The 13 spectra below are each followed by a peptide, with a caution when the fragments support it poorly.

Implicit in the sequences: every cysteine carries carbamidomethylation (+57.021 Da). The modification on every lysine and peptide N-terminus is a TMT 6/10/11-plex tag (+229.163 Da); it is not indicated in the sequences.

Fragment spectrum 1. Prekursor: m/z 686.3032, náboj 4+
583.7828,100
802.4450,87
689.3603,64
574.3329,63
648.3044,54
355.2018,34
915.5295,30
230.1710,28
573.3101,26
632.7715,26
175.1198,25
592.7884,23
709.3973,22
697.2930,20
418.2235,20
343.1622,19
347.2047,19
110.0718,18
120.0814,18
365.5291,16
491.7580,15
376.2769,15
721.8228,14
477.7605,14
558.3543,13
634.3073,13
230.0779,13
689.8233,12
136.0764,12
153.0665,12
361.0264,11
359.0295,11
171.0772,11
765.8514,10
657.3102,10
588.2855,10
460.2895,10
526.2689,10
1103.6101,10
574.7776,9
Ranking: not identified
Precursor neutral mass: 2741.184 Da

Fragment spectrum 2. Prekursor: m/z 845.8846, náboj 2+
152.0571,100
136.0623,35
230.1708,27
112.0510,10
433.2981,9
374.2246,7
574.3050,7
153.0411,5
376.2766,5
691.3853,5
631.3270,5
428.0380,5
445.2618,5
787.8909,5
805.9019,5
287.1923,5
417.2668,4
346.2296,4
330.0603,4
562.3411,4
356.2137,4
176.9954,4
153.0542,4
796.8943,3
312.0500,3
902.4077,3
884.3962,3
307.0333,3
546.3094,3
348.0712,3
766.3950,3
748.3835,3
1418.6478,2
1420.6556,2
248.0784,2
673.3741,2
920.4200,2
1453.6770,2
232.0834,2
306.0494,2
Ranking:
* GSAEGSS[+79.9663]DEEGK, 50%
* GSAEGS[+79.9663]SDEEGK, 45%
Too few site-determining ions to place the modification firmly.
From protein: Hepatoma-derived growth factor (Hdgf, P51859) | Precursor neutral mass: 1689.755 Da
Labelled peaks for the leading candidate:
* 230.1708 = intact tag
* 287.1923 = b1
* 346.2296 = a2
* 356.2137 = b2-H2O
* 374.2246 = b2
* 376.2766 = y1
* 417.2668 = a3
* 433.2981 = y2
* 445.2618 = b3
* 546.3094 = a4
* 562.3411 = y3
* 574.3050 = b4
* 631.3270 = b5
* 673.3741 = y4-H2O
* 691.3853 = y4
* 796.8943 = precursor-H3PO4++
* 902.4077 = b8-H3PO4

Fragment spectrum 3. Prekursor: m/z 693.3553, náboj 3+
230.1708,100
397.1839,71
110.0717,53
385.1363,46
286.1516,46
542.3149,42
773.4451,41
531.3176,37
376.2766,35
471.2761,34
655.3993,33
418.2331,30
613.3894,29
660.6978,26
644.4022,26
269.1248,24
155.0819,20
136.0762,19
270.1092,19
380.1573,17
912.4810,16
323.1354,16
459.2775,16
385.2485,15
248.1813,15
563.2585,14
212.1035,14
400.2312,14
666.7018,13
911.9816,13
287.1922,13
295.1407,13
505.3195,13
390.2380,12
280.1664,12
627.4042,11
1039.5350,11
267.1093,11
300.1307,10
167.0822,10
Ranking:
* GMIIEHEGDRPAS[+79.9663]K, 99%
From protein: Sodium/calcium exchanger 1 (Slc8a1, P70414) | Precursor neutral mass: 2077.044 Da | Residues the ladder does not order: H6-S13
Labelled peaks:
* 110.0717 = immonium H
* 230.1708 = intact tag
* 287.1922 = b1
* 376.2766 = y1
* 385.2485 = y5-H3PO4++
* 390.2380 = a2
* 418.2331 = b2
* 471.2761 = y7-H3PO4++
* 531.3176 = b3
* 613.3894 = y4-H3PO4
* 644.4022 = b4
* 660.6978 = precursor-H3PO4+++
* 773.4451 = b5
* 1039.5350 = precursor++

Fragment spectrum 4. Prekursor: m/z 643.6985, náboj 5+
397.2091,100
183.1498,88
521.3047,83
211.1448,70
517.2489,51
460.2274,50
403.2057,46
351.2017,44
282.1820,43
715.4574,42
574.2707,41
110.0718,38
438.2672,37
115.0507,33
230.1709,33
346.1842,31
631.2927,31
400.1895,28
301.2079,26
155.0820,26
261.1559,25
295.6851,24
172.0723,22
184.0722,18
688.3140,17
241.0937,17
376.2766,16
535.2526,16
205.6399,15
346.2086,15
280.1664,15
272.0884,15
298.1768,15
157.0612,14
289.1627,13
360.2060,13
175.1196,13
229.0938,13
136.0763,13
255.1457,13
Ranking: unassigned
Precursor neutral mass: 3213.456 Da

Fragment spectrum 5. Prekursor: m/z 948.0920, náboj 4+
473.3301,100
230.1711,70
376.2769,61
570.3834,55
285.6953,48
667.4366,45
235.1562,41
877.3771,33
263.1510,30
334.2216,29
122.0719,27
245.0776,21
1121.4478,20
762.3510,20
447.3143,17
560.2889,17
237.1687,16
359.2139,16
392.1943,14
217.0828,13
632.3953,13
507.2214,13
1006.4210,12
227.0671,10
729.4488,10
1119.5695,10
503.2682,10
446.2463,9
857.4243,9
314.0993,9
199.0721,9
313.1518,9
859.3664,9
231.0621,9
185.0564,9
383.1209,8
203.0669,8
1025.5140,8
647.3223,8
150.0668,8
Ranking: no reliable match
Precursor neutral mass: 3788.339 Da

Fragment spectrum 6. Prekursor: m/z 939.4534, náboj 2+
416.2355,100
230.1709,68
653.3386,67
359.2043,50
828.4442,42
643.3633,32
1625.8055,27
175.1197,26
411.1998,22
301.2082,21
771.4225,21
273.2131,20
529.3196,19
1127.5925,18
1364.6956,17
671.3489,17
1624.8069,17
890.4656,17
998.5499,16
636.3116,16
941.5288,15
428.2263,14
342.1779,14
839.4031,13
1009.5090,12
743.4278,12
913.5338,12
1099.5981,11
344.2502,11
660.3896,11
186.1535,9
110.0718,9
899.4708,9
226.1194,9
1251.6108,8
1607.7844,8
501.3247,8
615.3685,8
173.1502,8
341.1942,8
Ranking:
* ADLNQGIGEPQS[+79.9663]PSR, 99%
From protein: EF-hand domain-containing protein D2 (Efhd2, Q9D8Y0) | Precursor neutral mass: 1876.892 Da | Residues the ladder does not order: P10-S12, P13-S14
Labelled peaks:
* 175.1197 = y1
* 226.1194 = int. PQ
* 230.1709 = intact tag
* 273.2131 = a1
* 301.2082 = b1
* 341.1942 = y3-H2O
* 342.1779 = y3-NH3
* 359.2043 = y3
* 416.2355 = b2
* 428.2263 = y4-H3PO4
* 501.3247 = a3
* 529.3196 = b3
* 615.3685 = a4
* 643.3633 = b4
* 653.3386 = y6-H3PO4
* 743.4278 = a5
* 771.4225 = b5
* 828.4442 = b6
* 839.4031 = y8-H3PO4
* 890.4656 = precursor-H3PO4++
* 913.5338 = a7
* 941.5288 = b7
* 998.5499 = b8
* 1009.5090 = y10-H3PO4
* 1099.5981 = a9
* 1127.5925 = b9
* 1251.6108 = y12-H3PO4
* 1364.6956 = y13-H3PO4

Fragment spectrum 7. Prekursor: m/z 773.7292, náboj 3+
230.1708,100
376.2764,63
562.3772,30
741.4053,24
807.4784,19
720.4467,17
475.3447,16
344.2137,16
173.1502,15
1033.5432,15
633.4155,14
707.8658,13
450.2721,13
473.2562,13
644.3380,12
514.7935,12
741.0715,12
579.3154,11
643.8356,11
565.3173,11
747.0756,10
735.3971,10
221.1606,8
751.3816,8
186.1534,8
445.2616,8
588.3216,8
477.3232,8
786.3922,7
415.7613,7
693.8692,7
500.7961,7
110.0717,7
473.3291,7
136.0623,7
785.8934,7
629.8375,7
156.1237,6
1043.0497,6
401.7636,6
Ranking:
* NEKS[+79.9663]EEEQSSASVK, 99%
From protein: Heterogeneous nuclear ribonucleoproteins C1/C2 (Hnrnpc, Q9Z204) | Precursor neutral mass: 2318.166 Da | Residues the ladder does not order: S4-Q8
Labelled peaks:
* 230.1708 = intact tag
* 344.2137 = b1
* 376.2764 = y1
* 415.7613 = b3++
* 445.2616 = a2
* 450.2721 = b4-H3PO4++
* 473.2562 = b2
* 475.3447 = y2
* 514.7935 = b5-H3PO4++
* 562.3772 = y3
* 579.3154 = b6-H3PO4++
* 633.4155 = y4
* 643.8356 = b7-H3PO4++
* 644.3380 = b7-H3PO4++ isotope
* 707.8658 = b8-H3PO4++
* 720.4467 = y5
* 741.0715 = precursor-H3PO4+++
* 741.4053 = precursor-H3PO4+++ isotope
* 751.3816 = b9-H3PO4++
* 807.4784 = y6

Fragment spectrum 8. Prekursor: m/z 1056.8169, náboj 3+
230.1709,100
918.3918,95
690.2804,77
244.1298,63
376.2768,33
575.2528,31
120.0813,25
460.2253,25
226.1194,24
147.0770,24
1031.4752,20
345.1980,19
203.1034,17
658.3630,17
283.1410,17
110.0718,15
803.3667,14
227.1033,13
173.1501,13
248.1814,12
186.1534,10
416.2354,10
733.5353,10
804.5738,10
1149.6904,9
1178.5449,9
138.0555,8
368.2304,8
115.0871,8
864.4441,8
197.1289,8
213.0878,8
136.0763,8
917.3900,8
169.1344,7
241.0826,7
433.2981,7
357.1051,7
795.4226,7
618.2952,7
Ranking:
* DDDDIDLFGS[+79.9663]DDEEESEEAKK, 90%
* DDDDIDLFGSDDEEES[+79.9663]EEAKK, 10%
Too few site-determining ions to place the modification firmly.
From protein: Elongation factor 1-beta (Eef1b, O70251) | Precursor neutral mass: 3167.429 Da | Residues the ladder does not order: G9-E15, S16-E18
Labelled peaks for the leading candidate:
* 120.0813 = immonium F
* 230.1709 = intact tag
* 345.1980 = b1
* 376.2768 = y1
* 460.2253 = b2
* 575.2528 = b3
* 690.2804 = b4
* 733.5353 = y2
* 803.3667 = b5
* 804.5738 = y3
* 918.3918 = b6
* 1031.4752 = b7
* 1149.6904 = y6
* 1178.5449 = b8

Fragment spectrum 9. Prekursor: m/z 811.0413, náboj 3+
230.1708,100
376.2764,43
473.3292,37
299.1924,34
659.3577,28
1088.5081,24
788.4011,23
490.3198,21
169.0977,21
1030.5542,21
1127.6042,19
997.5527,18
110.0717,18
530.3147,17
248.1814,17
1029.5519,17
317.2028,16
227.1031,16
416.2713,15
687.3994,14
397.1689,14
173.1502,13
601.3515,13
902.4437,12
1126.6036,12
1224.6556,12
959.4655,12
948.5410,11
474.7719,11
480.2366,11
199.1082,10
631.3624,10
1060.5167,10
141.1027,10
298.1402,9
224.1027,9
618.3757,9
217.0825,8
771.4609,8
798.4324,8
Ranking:
* SVNEENGEVSEDQS[+79.9663]QNK, 90%
* SVNEENGEVS[+79.9663]EDQSQNK, 5%
Too few site-determining ions to place the modification firmly.
From protein: Serine/threonine-protein kinase PRP4 homolog (Prp4k, Q61136) | Precursor neutral mass: 2430.102 Da | Residues the ladder does not order: V9-S14
Labelled peaks for the leading candidate:
* 230.1708 = intact tag
* 317.2028 = b1
* 376.2764 = y1
* 416.2713 = b2
* 490.3198 = y2
* 530.3147 = b3
* 601.3515 = y3-NH3
* 618.3757 = y3
* 631.3624 = a4
* 659.3577 = b4
* 687.3994 = y4-H3PO4
* 788.4011 = b5
* 902.4437 = b6
* 959.4655 = b7
* 1060.5167 = a8
* 1088.5081 = b8

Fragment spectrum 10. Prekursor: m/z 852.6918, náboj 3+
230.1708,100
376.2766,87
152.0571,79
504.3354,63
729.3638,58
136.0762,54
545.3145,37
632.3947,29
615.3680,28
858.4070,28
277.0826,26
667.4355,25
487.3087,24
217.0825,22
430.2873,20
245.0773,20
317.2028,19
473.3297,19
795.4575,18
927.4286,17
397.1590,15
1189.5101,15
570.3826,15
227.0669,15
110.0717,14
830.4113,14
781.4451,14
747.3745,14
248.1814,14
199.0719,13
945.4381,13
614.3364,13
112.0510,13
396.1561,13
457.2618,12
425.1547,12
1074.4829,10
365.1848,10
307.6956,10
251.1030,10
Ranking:
* SLDS[+79.9663]DESEDEDDDYQQK, 90%
* SLDSDES[+79.9663]EDEDDDYQQK, 10%
Too few site-determining ions to place the modification firmly.
From protein: 28 kDa heat- and acid-stable phosphoprotein (Pdap1, Q3UHX2) | Precursor neutral mass: 2555.054 Da | Residues the ladder does not order: S4-D13
Labelled peaks for the leading candidate:
* 136.0762 = immonium Y
* 199.0719 = int. ES-H2O
* 217.0825 = int. ES
* 227.0669 = int. DE-H2O
* 230.1708 = intact tag
* 245.0773 = int. DE
* 317.2028 = b1
* 376.2766 = y1
* 430.2873 = b2
* 487.3087 = y2-NH3
* 504.3354 = y2
* 545.3145 = b3
* 614.3364 = b4-H3PO4
* 615.3680 = y3-NH3
* 632.3947 = y3
* 729.3638 = b5-H3PO4
* 795.4575 = y4
* 858.4070 = b6-H3PO4
* 945.4381 = b7-H3PO4
* 1074.4829 = b8-H3PO4
* 1189.5101 = b9-H3PO4

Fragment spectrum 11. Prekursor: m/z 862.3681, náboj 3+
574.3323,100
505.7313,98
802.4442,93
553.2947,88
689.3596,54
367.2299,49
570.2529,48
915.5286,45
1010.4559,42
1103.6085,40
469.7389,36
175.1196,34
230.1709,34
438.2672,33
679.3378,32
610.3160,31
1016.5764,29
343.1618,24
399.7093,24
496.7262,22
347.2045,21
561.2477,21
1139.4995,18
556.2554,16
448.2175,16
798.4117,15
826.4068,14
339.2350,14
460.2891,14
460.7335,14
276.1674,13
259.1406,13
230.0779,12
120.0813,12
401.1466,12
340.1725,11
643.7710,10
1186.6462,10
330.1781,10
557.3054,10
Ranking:
* HADGS[+79.9663]FS[+79.9663]DEM[+15.9949]STILDNLATR, 90%
* HADGS[+79.9663]FSDEM[+15.9949]S[+79.9663]TILDNLATR, 5%
Too few site-determining ions to place the modification firmly.
From protein: Pro-glucagon (Gcg, P55095) | Precursor neutral mass: 2584.082 Da | Residues the ladder does not order: S5-M10
Labelled peaks for the leading candidate:
* 120.0813 = immonium F
* 175.1196 = y1
* 230.0779 = int. DN
* 230.1709 = intact tag
* 259.1406 = y2-NH3
* 276.1674 = y2
* 330.1781 = y3-NH3
* 339.2350 = a1
* 340.1725 = b5-H3PO4++
* 343.1618 = int. LDN
* 347.2045 = y3
* 367.2299 = b1
* 438.2672 = b2
* 460.2891 = y4
* 553.2947 = b3
* 557.3054 = y5-NH3
* 574.3323 = y5
* 610.3160 = b4
* 679.3378 = b5-H3PO4
* 689.3596 = y6
* 802.4442 = y7
* 826.4068 = b6-H3PO4
* 915.5286 = y8
* 1016.5764 = y9
* 1103.6085 = y10
* 1186.6462 = y11-CH4SO

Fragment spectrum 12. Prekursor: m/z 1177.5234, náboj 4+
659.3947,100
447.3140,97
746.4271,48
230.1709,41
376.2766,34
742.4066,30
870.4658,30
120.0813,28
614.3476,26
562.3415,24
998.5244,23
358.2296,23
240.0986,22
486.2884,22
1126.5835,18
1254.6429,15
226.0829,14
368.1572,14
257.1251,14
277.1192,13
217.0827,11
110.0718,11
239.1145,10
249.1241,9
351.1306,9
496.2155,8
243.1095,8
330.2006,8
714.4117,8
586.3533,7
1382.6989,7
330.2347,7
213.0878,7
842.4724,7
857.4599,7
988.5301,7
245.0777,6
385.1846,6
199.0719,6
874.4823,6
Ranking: not identified
Precursor neutral mass: 4706.064 Da

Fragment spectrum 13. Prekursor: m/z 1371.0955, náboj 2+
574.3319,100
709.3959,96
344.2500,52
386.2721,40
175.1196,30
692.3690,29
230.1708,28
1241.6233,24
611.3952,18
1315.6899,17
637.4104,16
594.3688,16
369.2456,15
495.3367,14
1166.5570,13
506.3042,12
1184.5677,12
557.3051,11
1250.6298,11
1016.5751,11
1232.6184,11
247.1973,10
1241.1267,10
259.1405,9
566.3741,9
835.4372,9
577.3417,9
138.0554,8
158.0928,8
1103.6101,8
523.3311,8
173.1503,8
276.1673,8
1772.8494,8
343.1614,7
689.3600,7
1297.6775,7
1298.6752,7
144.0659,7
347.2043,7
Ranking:
* RHADGS[+79.9663]FSDEM[+15.9949]S[+79.9663]TILDNLATR, 45%
* RHADGSFS[+79.9663]DEM[+15.9949]S[+79.9663]TILDNLATR, 25%
* RHADGS[+79.9663]FS[+79.9663]DEM[+15.9949]STILDNLATR, 20%
Too few site-determining ions to place the modification firmly.
From protein: Pro-glucagon (Gcg, P55095) | Precursor neutral mass: 2740.176 Da
Labelled peaks for the leading candidate:
* 158.0928 = y1-NH3
* 175.1196 = y1
* 230.1708 = intact tag
* 259.1405 = y2-NH3
* 276.1673 = y2
* 343.1614 = int. LDN
* 347.2043 = y3
* 386.2721 = b1
* 495.3367 = a2
* 506.3042 = b2-NH3
* 523.3311 = b2
* 557.3051 = y5-NH3
* 566.3741 = a3
* 574.3319 = y5
* 577.3417 = b3-NH3
* 594.3688 = b3
* 689.3600 = y6
* 692.3690 = b4-NH3
* 709.3959 = b4
* 835.4372 = b6-H3PO4
* 1016.5751 = y9
* 1166.5570 = y10-NH3
* 1184.5677 = b9-H3PO4

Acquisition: organism=Mus musculus. The study examines signaling changes underlying beta-cell dysfunction in obese diabetic db/db mice and their recovery toward a normal phenotype when moved from a hyperglycemic to a euglycemic environment. Pancreatic islets from db/db and wild-type mice were profiled by TMT-based quantitative phosphoproteomics and sialylated N-glycopeptide proteomics.